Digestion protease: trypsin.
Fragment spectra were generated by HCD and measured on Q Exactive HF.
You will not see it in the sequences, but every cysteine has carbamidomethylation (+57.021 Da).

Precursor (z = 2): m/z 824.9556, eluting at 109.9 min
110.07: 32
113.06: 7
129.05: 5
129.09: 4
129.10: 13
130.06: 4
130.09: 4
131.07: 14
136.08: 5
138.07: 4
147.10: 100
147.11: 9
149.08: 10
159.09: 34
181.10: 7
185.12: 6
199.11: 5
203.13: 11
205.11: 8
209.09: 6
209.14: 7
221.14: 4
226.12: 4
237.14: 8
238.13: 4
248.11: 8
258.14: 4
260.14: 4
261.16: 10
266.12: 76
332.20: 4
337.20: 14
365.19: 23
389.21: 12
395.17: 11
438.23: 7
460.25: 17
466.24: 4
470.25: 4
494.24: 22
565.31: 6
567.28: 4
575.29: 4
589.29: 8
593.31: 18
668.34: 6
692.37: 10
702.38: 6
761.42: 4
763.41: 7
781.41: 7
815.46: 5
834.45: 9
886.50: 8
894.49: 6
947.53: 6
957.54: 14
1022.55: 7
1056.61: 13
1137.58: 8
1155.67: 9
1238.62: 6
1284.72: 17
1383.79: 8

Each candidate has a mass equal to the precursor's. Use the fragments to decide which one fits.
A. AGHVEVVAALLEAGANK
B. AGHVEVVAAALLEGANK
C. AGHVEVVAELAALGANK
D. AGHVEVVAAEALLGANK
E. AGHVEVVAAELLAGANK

Candidate A.

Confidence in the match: 0.99
Peak assignments:
- 110.07: imm. H
- 129.10: y1-H2O
- 130.09: y1-NH3
- 147.11: y1
- 209.14: int. HV-CO
- 237.14: int. HV
- 238.13: a3
- 248.11: b3-H2O
- 261.16: y2
- 266.12: b3
- 332.20: y3
- 337.20: a4
- 365.19: b4
- 389.21: y4
- 460.25: y5
- 466.24: a5
- 494.24: b5
- 565.31: a6
- 589.29: y6
- 593.31: b6
- 692.37: b7
- 702.38: y7
- 763.41: b8
- 815.46: y8
- 834.45: b9
- 886.50: y9
- 947.53: b10
- 957.54: y10
- 1056.61: y11
- 1155.67: y12
- 1284.72: y13
- 1383.79: y14
Another precursor seems to contribute: EPWTDGALLTEYQK [z=2] - y3 438.23, y4 567.28, y6 781.41, y7 894.49, y9 1022.55, y10 1137.58, y11 1238.62